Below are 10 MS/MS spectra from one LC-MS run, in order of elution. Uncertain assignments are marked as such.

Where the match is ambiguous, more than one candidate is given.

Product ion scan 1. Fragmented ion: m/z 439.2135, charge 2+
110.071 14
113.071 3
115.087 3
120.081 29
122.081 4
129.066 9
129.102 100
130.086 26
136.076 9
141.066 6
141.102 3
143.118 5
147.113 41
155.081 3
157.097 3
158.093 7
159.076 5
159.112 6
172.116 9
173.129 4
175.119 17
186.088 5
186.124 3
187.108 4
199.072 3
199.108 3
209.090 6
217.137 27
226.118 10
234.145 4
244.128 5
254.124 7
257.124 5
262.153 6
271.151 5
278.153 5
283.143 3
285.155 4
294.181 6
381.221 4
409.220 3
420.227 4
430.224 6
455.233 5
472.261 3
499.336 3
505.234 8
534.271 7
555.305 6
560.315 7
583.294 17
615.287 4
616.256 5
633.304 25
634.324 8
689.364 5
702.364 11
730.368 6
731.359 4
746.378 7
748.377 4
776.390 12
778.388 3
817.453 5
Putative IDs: unassigned

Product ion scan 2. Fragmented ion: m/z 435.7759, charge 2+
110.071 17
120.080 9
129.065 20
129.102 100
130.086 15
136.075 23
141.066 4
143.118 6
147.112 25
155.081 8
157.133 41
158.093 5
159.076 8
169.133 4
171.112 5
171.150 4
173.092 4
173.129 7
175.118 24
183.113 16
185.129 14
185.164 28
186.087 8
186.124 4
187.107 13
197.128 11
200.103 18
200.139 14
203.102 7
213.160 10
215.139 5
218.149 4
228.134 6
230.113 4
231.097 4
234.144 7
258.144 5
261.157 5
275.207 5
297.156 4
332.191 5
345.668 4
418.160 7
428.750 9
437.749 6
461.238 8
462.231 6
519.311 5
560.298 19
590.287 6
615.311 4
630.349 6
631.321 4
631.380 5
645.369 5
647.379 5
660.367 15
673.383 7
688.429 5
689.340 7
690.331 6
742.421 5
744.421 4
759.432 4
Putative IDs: unidentified

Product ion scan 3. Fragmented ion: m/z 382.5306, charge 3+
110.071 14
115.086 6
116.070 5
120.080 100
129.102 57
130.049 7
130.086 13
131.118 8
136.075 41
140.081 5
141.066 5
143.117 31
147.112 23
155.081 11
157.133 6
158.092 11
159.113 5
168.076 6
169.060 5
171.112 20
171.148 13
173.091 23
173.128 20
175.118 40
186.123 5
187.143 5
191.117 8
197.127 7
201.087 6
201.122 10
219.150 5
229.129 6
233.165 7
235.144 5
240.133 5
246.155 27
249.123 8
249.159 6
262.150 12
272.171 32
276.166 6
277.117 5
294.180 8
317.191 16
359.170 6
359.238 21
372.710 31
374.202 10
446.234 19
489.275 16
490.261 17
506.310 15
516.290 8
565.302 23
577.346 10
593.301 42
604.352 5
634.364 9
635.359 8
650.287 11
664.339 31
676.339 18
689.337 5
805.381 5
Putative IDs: no peptide assigned

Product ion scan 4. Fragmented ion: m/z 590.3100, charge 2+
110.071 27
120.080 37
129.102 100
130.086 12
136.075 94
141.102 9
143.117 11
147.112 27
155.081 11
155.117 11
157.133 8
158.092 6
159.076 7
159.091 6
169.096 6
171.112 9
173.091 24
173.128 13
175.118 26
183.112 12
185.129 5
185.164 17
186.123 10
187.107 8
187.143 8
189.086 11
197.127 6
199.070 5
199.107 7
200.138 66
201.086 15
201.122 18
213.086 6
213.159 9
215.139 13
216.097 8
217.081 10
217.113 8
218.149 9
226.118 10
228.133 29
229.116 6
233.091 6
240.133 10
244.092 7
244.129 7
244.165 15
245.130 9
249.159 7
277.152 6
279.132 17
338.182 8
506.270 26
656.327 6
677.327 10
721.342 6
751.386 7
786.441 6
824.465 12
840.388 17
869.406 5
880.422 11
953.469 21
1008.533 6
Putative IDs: not identified

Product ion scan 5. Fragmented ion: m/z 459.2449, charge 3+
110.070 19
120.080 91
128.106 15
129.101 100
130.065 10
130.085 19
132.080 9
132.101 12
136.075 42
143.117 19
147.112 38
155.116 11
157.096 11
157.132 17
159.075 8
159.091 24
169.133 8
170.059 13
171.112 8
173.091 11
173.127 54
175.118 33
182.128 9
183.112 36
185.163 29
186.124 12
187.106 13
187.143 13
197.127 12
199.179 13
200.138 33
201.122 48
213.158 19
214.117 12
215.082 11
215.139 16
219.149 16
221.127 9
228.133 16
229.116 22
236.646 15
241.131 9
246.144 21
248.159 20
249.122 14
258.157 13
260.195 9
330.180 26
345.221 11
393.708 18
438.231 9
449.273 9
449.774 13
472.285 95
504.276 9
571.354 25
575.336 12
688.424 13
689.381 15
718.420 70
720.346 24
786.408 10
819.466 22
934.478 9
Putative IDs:
1. WVGVTLSEDNKK (65%)
2. something unlisted (35%)
Peak identities: 129.101 (y1-18) | 147.112 (y1) | 159.091 (immonium W) | 720.346 (y6) | 130.085 (y1-17) | 258.157 (a2) | 934.478 (y8) | 504.276 (y4)

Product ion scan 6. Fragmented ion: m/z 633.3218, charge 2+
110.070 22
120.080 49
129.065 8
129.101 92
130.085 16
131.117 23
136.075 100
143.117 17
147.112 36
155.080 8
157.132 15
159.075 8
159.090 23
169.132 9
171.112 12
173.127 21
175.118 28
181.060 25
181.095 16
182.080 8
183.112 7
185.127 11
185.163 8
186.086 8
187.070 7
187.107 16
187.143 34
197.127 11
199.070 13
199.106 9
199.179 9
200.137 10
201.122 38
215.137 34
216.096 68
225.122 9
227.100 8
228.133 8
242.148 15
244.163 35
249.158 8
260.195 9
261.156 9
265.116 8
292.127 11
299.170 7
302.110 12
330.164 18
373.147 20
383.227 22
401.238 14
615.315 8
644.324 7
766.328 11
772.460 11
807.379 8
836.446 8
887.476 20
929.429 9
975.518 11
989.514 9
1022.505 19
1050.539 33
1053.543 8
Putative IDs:
1. SQYDSTLNLPK (85%)
2. something unlisted (15%)
Peak identities: 136.075 (immonium Y) | 129.101 (y1-18) | 216.096 (b2) | 147.112 (y1) | 244.163 (y2) | 1050.539 (y9) | 887.476 (y8) | 130.085 (y1-17) | 199.070 (b2-17)

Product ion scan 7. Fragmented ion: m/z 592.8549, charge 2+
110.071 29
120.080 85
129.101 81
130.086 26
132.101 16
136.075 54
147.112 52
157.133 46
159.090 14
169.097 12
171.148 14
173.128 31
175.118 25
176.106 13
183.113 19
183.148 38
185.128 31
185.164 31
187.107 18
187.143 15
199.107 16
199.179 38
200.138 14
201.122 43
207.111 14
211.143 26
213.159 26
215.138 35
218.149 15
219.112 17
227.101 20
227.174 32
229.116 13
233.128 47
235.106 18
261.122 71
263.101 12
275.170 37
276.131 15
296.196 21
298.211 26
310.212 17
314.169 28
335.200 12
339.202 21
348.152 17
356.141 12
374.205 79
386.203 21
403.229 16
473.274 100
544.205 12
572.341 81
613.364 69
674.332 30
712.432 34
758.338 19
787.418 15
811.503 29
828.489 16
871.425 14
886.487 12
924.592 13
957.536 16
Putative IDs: no confident match

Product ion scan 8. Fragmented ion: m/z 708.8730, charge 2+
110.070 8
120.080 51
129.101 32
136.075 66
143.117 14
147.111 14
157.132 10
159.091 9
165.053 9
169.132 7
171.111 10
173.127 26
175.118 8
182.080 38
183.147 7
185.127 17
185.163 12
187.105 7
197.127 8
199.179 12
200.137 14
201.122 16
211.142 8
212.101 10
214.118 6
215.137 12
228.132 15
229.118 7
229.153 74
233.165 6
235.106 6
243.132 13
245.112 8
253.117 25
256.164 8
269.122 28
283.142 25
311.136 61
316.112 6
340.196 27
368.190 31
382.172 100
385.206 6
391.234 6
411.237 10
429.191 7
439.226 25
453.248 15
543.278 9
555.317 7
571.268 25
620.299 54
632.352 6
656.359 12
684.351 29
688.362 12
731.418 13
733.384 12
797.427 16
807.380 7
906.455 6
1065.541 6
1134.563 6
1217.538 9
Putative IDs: no confident match

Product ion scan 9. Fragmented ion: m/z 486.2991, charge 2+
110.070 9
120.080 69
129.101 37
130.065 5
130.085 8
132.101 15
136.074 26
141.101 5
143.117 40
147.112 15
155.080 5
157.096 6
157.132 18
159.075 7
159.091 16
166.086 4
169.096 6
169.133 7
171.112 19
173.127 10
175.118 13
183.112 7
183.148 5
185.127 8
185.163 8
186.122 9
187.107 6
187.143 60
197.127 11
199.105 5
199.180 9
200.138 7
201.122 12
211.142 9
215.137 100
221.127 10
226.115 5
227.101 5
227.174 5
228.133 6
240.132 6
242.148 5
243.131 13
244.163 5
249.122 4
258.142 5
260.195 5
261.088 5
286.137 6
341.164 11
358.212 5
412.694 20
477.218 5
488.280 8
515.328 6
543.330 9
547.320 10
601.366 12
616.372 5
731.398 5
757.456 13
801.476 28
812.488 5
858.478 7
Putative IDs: unidentified

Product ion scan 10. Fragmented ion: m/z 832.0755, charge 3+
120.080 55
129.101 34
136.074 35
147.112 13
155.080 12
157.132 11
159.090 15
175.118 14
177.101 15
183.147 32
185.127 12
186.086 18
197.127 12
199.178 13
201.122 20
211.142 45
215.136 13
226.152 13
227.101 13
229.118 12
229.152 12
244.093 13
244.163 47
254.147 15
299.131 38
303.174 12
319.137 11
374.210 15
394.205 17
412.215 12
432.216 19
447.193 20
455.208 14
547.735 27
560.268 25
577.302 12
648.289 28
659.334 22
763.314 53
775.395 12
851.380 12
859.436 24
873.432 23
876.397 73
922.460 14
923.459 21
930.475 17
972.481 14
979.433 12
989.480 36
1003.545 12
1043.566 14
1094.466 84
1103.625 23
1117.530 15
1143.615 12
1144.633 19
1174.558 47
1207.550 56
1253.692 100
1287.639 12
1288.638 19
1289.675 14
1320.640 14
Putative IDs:
1. VVEHGAEEGADLLGQLLDTDEGAR (98%)
Peak identities: 1094.466 (b11) | 876.397 (y8) | 1207.550 (b12) | 763.314 (y7) | 1174.558 (y11) | 989.480 (y9) | 648.289 (y6) | 547.735 (b11^2+) | 432.216 (y4) | 1117.530 (y10) | 175.118 (y1) | 1320.640 (b13) | 851.380 (b8) | 1287.639 (y12) | 979.433 (b10) | 303.174 (y3)

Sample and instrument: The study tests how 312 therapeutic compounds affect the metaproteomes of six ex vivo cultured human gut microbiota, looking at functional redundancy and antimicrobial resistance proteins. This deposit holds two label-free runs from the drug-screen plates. Sample details: organism: human gut metagenome; material: feces (ex vivo cultured gut microbiota). The peptides come from proteins digested with trypsin. Acquired on Orbitrap Exploris 480 with HCD.